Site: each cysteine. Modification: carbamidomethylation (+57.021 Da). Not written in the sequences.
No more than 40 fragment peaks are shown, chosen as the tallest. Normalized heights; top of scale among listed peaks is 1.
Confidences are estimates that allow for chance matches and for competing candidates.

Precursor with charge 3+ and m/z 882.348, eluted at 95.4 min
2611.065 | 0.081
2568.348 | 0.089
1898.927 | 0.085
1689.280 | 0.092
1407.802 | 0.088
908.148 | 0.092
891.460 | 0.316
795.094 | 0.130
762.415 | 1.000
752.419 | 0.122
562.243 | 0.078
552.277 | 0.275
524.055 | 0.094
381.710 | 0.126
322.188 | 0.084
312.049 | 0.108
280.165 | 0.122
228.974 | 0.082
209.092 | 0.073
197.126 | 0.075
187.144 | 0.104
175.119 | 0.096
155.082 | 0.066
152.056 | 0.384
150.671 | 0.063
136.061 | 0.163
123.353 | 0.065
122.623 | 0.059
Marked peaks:
175.119 → y1
322.188 → y2
552.277 → y4
762.415 → y6
381.710 → y6²⁺
891.460 → y7
209.092 → b2-H2O
Putative IDs: {"EPVADEEEEDS(ph)DDDVEPITEFR": 0.60}
Neutral mass: 2644.022 Da

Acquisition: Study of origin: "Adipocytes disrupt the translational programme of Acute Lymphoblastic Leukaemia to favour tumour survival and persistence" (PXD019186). Sample from Homo sapiens. The sample: strain: Nalm-6; material: leukaemia cells isolated from co-culture; health: acute lymphoblastic leukaemia; medium: RPMI 1640 with 10% FBS; extract: phosphopeptides (TiO2 enrichment). enzyme=trypsin. Spectra from Q Exactive, fragmentation method HCD.